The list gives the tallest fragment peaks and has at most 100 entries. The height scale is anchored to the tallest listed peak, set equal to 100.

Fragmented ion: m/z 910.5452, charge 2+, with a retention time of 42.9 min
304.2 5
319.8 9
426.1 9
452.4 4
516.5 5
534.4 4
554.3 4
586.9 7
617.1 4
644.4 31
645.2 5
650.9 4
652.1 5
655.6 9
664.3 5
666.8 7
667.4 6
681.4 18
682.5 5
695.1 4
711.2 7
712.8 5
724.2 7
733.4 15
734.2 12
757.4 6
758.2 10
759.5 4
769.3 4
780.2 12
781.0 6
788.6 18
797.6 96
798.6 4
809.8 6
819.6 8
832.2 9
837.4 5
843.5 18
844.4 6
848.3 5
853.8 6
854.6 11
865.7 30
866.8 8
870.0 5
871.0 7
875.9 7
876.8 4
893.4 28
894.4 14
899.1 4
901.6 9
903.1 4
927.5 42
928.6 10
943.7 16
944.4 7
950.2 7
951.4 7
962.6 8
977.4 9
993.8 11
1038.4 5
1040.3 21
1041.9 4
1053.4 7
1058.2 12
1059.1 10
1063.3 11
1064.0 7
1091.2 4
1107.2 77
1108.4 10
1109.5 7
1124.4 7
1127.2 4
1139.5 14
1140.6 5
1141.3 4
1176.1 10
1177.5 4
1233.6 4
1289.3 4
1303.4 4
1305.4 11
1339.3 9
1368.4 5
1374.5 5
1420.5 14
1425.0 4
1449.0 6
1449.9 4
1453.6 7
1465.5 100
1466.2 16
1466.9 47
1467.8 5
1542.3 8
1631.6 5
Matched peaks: {"644.4": "y7", "757.4": "y8 +I", "927.5": "y10 +GI", "1040.3": "y11 +I", "1139.5": "y12 +V", "1465.5": "y15 +PND", "733.4": "y15^2", "797.6": "y16^2 +K", "853.8": "y17^2 +L", "681.4": "b6", "780.2": "b7 +V", "893.4": "b8 +I", "1063.3": "b10 +GI", "1233.6": "b12 +IG", "664.3": "b6-NH3", "901.6": "prec-H2O^2", "682.5": "b6+i", "781.0": "b7+i", "894.4": "b8+i", "928.6": "y10+i", "1140.6": "y12+i"}
Leading candidate: ILKPNDVIGIIGGGQLGR
P(correct): 99%
Alternative assignments: none
PTMs: none | Molecular formula: C81H142N24O23 | Theoretical neutral mass: 1819.0680 Da | Precursor mass error: +4.3 ppm | Matched intensity: 40% | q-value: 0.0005 | Protein's organism: Trichococcus patagoniensis | Order taken from the database: P4-D6, G9-I10, G13-R18

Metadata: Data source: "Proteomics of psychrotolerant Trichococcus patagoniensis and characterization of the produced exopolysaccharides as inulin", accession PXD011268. Origin (species): Trichococcus patagoniensis. Recorded for this sample: strain: DSM 18806T; material: cells; treatment: growth at 30 °C; extract: French press lysate, in-gel tryptic digest; fraction: gel slice b. Proteins were digested with trypsin. Fragment spectra were generated by CID and measured on LTQ Orbitrap. Fragment masses are of low resolution, good to about 0.5 m/z.